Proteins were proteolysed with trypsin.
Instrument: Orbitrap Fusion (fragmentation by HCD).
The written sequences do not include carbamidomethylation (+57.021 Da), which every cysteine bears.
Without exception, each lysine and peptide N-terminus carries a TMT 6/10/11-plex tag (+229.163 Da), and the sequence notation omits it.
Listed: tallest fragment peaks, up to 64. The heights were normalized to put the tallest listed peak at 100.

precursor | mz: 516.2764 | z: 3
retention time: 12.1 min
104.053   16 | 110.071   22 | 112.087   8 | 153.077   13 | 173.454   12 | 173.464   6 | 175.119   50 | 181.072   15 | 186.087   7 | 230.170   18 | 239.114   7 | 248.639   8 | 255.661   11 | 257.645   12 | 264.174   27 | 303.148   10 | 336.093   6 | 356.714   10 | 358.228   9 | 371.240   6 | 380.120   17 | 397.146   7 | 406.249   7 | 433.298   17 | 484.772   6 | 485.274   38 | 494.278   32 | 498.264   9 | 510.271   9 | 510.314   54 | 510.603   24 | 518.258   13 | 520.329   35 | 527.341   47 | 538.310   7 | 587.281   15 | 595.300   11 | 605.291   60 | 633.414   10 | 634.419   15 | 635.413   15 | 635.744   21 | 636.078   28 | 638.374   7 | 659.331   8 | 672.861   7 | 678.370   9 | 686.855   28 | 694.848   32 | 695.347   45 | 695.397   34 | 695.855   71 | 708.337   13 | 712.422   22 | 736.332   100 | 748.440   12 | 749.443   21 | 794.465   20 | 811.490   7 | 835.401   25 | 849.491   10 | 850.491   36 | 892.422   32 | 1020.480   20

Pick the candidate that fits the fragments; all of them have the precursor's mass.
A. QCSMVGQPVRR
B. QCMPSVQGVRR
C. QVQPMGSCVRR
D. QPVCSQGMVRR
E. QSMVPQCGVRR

The peptide is QCSMVGQPVRR (A). The b and y ion matches total 16 for A, 5 for B, 4 for C, 4 for D and 4 for E.

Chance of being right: 0.99
Peak assignments: y1 (175.119), y4 (527.341), y4^2+ (264.174), y6 (712.422), y6^2+ (356.714), y7 (811.490), y7^2+ (406.249), y10^2+ (595.300), b1 (358.228), b2 (518.258), b3 (605.291), b4 (736.332), b5 (835.401), b6 (892.422), b7 (1020.480), b10^2+ (686.855), y4-NH3 (510.314), y4-NH3^2+ (255.661), y5-NH3 (638.374), y6-NH3 (695.397), y7-NH3 (794.465), b3-H2O (587.281), a4 (708.337), precursor-H2O^3+ (510.271), precursor-NH3^3+ (510.603), int. GQ (186.087), immonium M (104.053), immonium R-NH3 (112.087), cleaved tag (230.170)